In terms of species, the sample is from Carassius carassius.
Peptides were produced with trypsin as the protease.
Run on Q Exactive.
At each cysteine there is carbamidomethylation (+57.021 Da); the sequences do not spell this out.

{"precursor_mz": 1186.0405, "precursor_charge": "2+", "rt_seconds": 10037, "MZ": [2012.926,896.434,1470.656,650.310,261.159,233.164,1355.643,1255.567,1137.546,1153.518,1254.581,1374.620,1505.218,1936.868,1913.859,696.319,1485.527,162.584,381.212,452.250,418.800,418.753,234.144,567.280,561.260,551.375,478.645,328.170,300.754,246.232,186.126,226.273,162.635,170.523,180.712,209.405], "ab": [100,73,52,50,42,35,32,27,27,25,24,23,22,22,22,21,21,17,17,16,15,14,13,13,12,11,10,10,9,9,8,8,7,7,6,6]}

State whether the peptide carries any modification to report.
Yes. To report: phosphorylation on S7.

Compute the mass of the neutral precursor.
2370.066 Da, obtained as 2 × (m/z − 1.00728).

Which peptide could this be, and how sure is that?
{"LFVGGLS(+79.97)FDTTEQSLEDAFSK": "firm, 99%"}

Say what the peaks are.
233.164 → a2
234.144 → y2
261.159 → b2
381.212 → y3
452.250 → y4
567.280 → y5
696.319 → y6
896.434 → y8
1254.581 → y11
1470.656 → y13
1913.859 → y18-H3PO4
2012.926 → y19-H3PO4

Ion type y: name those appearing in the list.
y2, y3, y4, y5, y6, y8, y11 and y13.

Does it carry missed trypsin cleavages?
No, none.

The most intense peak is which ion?
At m/z 2012.926 the ion is y19-H3PO4, which denotes the last 19 residues (VGGLSFDTTEQSLEDAFSK), charge 1+ after loss of phosphoric acid.